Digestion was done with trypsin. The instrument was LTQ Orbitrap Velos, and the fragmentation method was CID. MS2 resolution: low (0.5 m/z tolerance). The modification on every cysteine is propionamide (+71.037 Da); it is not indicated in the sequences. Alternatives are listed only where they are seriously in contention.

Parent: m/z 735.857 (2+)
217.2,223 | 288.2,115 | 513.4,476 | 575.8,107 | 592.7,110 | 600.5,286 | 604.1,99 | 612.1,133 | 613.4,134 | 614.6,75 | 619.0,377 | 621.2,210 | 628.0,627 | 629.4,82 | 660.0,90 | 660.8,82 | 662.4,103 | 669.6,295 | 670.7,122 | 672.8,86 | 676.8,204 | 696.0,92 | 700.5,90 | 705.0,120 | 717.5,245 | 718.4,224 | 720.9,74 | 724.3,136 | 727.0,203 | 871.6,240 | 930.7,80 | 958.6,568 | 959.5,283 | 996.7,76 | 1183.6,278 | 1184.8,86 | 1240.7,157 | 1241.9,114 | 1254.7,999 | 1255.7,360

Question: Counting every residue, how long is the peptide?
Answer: It contains 13 residues.

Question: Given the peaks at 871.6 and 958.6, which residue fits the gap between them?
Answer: The gap is 87.0, which matches serine (S), residue mass 87.0.

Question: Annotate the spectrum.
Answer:
y(2): 217.2
y(5): 513.4
y(6): 600.5
b(7): 871.6
b(8): 958.6
b(11): 1254.7
b(11)^2+: 628.0
b(11)-18^2+: 619.0
a(8): 930.7
y(3) or b(2): 288.2
y(11)^2+ or b(10)^2+: 592.7
y(11) or b(10): 1183.6
precursor-18^2+: 727.0
b(8) isotope: 959.5
b(11) isotope: 1255.7

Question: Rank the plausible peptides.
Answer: CLAFHDISPQAPT [confident]